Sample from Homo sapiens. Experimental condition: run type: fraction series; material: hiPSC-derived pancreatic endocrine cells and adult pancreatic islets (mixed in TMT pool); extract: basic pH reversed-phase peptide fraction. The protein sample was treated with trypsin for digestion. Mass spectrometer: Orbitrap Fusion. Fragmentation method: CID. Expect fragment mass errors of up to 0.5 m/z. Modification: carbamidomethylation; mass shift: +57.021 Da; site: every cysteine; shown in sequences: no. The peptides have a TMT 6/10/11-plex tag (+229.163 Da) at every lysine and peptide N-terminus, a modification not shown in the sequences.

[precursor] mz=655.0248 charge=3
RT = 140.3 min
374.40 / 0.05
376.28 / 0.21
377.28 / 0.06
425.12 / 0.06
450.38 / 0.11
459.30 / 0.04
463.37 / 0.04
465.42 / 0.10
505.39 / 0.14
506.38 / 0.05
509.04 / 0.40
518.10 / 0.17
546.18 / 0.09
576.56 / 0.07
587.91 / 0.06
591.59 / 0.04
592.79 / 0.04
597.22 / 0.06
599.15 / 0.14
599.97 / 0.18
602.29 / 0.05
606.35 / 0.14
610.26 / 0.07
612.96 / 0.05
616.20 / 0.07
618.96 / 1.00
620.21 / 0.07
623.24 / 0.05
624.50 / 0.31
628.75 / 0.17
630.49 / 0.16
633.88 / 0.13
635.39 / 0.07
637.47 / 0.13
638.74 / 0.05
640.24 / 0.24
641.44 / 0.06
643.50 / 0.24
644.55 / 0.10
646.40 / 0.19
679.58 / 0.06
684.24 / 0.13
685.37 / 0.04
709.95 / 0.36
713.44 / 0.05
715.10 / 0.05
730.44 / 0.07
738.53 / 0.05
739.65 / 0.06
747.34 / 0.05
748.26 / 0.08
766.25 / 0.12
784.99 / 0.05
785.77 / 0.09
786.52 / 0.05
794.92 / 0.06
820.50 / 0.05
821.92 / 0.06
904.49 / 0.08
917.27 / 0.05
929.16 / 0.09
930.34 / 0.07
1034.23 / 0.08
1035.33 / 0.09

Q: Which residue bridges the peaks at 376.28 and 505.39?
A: The separation is 129.11, consistent with glutamate (E) at residue mass 129.04.

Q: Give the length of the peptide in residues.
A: 12 amino acid residues.

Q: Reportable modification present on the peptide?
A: No, there is none to report.

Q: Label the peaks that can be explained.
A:
376.28	y1 +K
505.39	y2 +E
606.35	y3 +T
766.25	y4 +C
465.42	y5^2 +Y
518.10	b7^2
509.04	b7-18^2
377.28	y1 isotope
506.38	y2 isotope

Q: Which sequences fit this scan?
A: LQYLTSVYCTEK 0.99

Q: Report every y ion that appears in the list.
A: y1, y2, y3, y4 and y5.

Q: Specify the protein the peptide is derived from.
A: Nesprin-1 (SYNE1, Q8NF91), residues 5590 to 5601.